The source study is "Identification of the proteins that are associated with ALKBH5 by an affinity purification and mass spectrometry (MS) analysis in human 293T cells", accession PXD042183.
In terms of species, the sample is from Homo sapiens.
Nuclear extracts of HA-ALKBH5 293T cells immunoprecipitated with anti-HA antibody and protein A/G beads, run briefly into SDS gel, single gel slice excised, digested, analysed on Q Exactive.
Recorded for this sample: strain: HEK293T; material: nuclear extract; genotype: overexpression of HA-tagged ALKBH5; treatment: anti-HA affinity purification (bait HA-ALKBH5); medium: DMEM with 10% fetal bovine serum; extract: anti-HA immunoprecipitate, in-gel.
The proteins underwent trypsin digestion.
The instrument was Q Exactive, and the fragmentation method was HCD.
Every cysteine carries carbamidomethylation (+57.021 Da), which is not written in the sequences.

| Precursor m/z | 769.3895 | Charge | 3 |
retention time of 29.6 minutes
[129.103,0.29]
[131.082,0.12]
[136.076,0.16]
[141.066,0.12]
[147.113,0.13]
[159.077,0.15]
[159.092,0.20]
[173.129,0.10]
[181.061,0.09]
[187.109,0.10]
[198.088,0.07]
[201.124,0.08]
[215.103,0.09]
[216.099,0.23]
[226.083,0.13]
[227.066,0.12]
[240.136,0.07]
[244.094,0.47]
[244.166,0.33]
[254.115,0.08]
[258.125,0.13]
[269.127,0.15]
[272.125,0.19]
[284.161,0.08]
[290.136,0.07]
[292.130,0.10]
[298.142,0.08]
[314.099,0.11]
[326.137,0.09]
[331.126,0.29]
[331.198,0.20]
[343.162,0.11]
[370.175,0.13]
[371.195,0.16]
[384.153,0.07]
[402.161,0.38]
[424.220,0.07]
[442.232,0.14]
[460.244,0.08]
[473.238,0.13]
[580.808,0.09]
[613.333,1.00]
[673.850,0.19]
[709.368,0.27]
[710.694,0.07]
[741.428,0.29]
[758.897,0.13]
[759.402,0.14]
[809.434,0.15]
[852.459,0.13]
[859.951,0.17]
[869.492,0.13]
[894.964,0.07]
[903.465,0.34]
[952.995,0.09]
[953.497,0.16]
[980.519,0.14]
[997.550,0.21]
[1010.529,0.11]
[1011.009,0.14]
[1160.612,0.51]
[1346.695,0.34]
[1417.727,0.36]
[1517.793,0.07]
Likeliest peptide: ASQDVSTTVAWYQQKPGQSPK
Confidence: almost certain
Mass error: +5.5 ppm
Matched intensity: 84%
Bonds covered: 16 of 20
Measured neutral mass: 2305.147 Da
Ion assignments:
ion	m/z
y1	147.11
y2	244.17
y3	331.20
y6	613.33
y7	741.43
y8	869.49
y9	997.55
y10	1160.61
y10 2+	580.81
y11	1346.70
y11 2+	673.85
y12	1417.73
y12 2+	709.37
y13 2+	758.90
y14 2+	809.43
y15 2+	859.95
y16 2+	903.47
y17 2+	953.00
b2	159.08
b4	402.16
y1-H2O	129.10
y4-NH3	442.23
y8-NH3	852.46
y9-NH3	980.52
b2-H2O	141.07
b3-H2O	269.13
b4-H2O	384.15
a2	131.08
TV-CO internal	173.13
VS internal	187.11
SQ-H2O internal	198.09
TV internal	201.12
DV internal	215.10
SQ internal	216.10
QD internal	244.09
AW internal	258.13
STT-H2O internal	272.13
STT internal	290.14
YQ internal	292.13
SQD internal	331.13
QDV internal	343.16
PGQS internal	370.18
Y immonium	136.08
W immonium	159.09
y13 2+ isotope	759.40
y17 2+ isotope	953.50